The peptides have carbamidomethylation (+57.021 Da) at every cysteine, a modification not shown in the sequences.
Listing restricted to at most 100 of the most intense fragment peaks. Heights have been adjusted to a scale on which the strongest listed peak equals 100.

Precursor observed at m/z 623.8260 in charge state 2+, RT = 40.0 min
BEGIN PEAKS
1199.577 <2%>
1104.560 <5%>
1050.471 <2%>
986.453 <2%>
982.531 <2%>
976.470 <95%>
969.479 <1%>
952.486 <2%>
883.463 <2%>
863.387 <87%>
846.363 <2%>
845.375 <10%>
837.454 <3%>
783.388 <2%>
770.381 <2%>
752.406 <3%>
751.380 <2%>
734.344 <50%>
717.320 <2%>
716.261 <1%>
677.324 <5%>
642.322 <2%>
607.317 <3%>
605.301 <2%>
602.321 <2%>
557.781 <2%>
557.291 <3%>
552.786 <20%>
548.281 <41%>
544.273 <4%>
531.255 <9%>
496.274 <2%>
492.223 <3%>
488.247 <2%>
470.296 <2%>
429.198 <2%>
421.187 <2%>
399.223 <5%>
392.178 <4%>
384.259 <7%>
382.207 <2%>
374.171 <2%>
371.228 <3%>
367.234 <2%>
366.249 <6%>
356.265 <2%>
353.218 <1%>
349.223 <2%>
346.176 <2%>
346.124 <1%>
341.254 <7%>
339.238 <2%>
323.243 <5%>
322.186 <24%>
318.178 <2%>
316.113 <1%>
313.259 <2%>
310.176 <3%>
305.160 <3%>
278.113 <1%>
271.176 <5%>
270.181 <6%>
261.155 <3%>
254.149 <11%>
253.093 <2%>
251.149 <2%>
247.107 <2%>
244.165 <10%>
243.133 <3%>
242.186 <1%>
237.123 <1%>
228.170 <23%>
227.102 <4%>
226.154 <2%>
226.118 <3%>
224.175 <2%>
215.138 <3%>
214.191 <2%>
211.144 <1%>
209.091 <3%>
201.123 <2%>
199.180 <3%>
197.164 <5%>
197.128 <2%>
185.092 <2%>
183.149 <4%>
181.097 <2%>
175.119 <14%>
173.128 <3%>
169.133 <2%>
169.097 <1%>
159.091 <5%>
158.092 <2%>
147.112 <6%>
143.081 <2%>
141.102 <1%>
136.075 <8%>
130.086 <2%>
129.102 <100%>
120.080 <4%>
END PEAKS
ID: (carb)-VKIEGEPEFR
Confidence: 99%
Formula: C55H87N15O18 | Matched intensity: 60% | Bonds covered: 8 of 9 | From protein: Periostin (POSTN, Q15063) | Residues: 703-712 | Taxon: Homo sapiens | Measured neutral mass: 1245.637 Da | Order not shown by the fragments: P7-E8
Peak assignments: imm. F (120.08); b1+ (143.08); y1-NH3+ (158.09); y1+ (175.12); int. EP-H2O (209.09); int. KI-CO (214.19); int. IE-CO (215.14); int. EP (227.10); int. KI (242.19); int. IE (243.13); b2-NH3+ (254.15); b2+ (271.18); y2-NH3+ (305.16); int. EGE (316.11); y2+ (322.19); int. KIE-H2O (353.22); a3+ (356.27); b3-H2O+ (366.25); b3-NH3+ (367.23); int. KIE (371.23); int. PEF (374.17); b3+ (384.26); int. IEGE (429.20); b4-NH3+ (496.27); y4-NH3+ (531.26); y9-NH3++ (544.27); y4+ (548.28); y9++ (552.79); y5+ (677.32); y6-NH3+ (717.32); y6+ (734.34); y7-H2O+ (845.38); y7-NH3+ (846.36); y7+ (863.39); y8+ (976.47); y9+ (1104.56)

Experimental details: Sample: Homo sapiens. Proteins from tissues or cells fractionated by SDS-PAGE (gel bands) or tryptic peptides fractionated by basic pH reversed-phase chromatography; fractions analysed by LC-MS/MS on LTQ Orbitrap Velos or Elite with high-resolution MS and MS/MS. Sample details: clinical group: histologically normal; time: fetal; material: testis; extract: basic reversed-phase peptide fractionation; method: basic reversed-phase fractionation, LTQ Orbitrap Elite; fraction: 12. Proteins were digested with trypsin. Precursor fragmentation: HCD.